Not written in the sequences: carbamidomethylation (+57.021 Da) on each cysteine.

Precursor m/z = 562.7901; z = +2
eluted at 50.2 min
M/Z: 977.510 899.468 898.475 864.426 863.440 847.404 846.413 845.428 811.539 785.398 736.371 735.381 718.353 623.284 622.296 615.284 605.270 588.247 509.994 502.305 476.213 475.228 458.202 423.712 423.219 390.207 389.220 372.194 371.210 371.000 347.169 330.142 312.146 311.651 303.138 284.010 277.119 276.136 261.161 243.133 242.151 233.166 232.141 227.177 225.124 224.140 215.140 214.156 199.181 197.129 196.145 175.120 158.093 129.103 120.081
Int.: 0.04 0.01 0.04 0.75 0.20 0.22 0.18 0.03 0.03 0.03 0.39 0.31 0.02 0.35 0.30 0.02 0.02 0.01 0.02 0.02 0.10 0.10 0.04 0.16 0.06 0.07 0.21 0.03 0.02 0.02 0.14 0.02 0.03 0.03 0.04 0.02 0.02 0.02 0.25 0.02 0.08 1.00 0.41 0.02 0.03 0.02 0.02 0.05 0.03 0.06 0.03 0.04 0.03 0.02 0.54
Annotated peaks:
y(1) +R	175.120
y(2) +G	232.141
y(3) +D	347.169
y(4) +Q(deam)	476.213
y(5) +F	623.284
y(5)^2+	312.146
y(6) +L	736.371
y(7) +Q	864.426
y(8) +I	977.510
b(2) +FI	261.161
b(3) +Q	389.220
b(4) +L	502.305
y(1)-NH3	158.093
y(3)-NH3	330.142
y(4)-H2O	458.202
y(5)-H2O	605.270
y(5)-H2O^2+	303.138
y(6)-H2O	718.353
y(7)-H2O	846.413
y(7)-NH3	847.404
y(7)-H2O^2+	423.712
b(3)-H2O	371.210
b(3)-NH3	372.194
a(2)	233.166
IQ-CO internal	214.156
IQ internal	242.151
FQ(deam) internal	277.119
LFQ(deam) internal	390.207
F immonium	120.081
Match: FIQLFQ(deam)DGR, very high
Mods: deamidation on Q6
Precursor error: -0.5 ppm
Explained intensity: 78%
Protein: Protein FAM13A (FAM13A, O94988)
Position in protein: 137-145
Neutral mass: 1123.566 Da
Order not fixed by the main ion series: none

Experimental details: The sample under study is from Homo sapiens. Protein digestion was performed with trypsin. Precursors were fragmented using HCD.